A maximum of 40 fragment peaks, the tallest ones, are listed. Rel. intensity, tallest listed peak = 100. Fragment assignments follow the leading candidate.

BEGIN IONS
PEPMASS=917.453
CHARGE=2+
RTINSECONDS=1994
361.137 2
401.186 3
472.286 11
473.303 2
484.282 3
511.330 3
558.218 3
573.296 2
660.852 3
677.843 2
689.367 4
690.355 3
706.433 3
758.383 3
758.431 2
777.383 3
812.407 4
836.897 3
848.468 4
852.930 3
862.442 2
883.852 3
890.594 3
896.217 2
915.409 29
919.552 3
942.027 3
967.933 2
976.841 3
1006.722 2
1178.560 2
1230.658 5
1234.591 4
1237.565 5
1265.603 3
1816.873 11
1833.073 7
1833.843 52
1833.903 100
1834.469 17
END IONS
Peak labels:
472.286 y4
848.468 y7 +QFT
1237.565 y10 +C[Carbamidomethyl]ND
1833.903 parent
Sequence: PIIC[Carbamidomethyl]IC[Carbamidomethyl]NDQFTPSLR
Estimated confidence: 60%
Other candidates: another sequence or form - 40%

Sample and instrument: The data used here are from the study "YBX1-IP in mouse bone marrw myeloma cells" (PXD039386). Sample organism: Mus musculus. Proteins interacting with YBX1 were immunoprecipitated from total lysate of mouse bone marrow myeloma cells using a YBX1 antibody and identified by mass spectrometry. Recorded for this sample: material: bone marrow myeloma cells; treatment: immunoprecipitation with anti-YBX1 antibody; extract: YBX1 immunoprecipitate, in-gel trypsin digest. For digestion, trypsin was used. Note that the data were acquired on Q Exactive HF with CID fragmentation.